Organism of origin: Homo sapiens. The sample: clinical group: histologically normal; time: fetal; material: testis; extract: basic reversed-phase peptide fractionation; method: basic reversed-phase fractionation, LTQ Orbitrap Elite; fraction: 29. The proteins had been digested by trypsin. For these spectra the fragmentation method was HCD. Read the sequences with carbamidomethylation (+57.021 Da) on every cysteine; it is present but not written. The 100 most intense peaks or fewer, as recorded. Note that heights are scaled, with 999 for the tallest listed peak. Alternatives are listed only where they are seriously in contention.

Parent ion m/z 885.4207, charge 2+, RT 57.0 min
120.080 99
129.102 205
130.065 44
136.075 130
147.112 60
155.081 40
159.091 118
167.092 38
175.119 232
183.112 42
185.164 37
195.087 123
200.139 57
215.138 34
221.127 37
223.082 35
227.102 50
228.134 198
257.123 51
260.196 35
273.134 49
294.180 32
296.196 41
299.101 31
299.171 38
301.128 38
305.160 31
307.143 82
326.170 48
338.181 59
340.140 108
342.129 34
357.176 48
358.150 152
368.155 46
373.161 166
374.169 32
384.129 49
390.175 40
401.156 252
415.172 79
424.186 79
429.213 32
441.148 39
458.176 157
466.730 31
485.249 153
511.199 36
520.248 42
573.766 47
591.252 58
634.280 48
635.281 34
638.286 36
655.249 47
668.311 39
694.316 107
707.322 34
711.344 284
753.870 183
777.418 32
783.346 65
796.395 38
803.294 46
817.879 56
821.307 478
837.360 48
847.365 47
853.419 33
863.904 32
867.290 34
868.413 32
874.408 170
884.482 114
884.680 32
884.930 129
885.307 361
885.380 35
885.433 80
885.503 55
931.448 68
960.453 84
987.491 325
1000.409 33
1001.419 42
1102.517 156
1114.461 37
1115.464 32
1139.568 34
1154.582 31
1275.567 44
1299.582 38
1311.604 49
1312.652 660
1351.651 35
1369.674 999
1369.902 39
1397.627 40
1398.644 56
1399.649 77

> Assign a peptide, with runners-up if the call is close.
[+43.0058]-GYHGPLDLYPEFYR
Probability: 0.99

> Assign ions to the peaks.
y1 175.119; y2 338.181; y3 485.249; y5 711.344; y6 874.408; y7 987.491; y8 1102.517; y10 1312.652; y11 1369.674; y12²⁺ 753.870; b3 401.156; b4 458.176; b6 668.311; b7 783.346; y5-NH3 694.316; a3 373.161; GP internal 155.081; HG-CO internal 167.092; HG internal 195.087; PE internal 227.102; YH-CO internal 273.134; YH internal 301.128; PLD internal 326.170; YHG internal 358.150; PEF internal 374.169; F immonium 120.080; Y immonium 136.075

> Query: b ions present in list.
b3, b4, b6 and b7.

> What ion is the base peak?
That peak, m/z 1369.674, is y11: the last 11 residues (GPLDLYPEFYR), charge 1+.